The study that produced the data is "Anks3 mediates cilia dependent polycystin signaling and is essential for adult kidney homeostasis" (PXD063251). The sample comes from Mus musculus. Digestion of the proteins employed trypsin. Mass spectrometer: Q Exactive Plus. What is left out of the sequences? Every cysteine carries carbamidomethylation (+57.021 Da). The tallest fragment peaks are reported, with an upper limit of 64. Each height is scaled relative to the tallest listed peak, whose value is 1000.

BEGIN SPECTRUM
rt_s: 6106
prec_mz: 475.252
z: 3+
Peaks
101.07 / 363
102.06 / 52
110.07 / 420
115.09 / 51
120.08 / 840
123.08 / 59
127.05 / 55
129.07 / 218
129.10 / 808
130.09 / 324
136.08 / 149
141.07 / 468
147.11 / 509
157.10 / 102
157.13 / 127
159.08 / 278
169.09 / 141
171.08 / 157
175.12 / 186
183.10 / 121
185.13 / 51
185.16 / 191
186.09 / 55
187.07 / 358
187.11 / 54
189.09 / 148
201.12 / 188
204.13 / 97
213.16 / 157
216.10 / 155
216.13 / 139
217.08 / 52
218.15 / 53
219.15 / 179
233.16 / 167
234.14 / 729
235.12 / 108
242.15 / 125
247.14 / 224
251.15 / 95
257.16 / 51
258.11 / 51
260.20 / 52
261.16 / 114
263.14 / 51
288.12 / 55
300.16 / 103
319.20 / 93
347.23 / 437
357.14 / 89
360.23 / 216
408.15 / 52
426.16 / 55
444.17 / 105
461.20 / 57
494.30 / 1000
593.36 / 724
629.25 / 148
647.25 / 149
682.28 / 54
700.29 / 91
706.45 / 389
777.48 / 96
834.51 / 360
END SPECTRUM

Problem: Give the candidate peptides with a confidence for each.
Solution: ADTSSQGALVFLSK
Match probability: 0.99

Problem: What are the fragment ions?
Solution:
mz,ion
494.30,y4
120.08,imm(F)
129.10,y1-H2O
234.14,y2
593.36,y5
147.11,y1
347.23,y3
706.45,y6
101.07,imm(Q)
834.51,y8
187.07,b2
130.09,y1-NH3
159.08,a2
247.14,internal VF
129.07,internal GA
360.23,internal LVF
185.16,internal LV-CO
201.12,internal LS
219.15,internal VF-CO
233.16,internal FL-CO
171.08,internal TS-H2O
213.16,internal LV
216.10,internal SQ
629.25,b7-H2O
189.09,internal TS
216.13,y2-H2O
157.13,internal AL-CO
242.15,internal GAL
261.16,internal FL
444.17,b5-H2O
777.48,y7
700.29,b8-H2O
357.14,b4-H2O
186.09,internal QG
288.12,b3
217.08,internal DT
185.13,internal AL

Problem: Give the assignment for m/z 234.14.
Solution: The ion at m/z 234.14 is y2, corresponding to the last 2 residues (SK), charge 1+.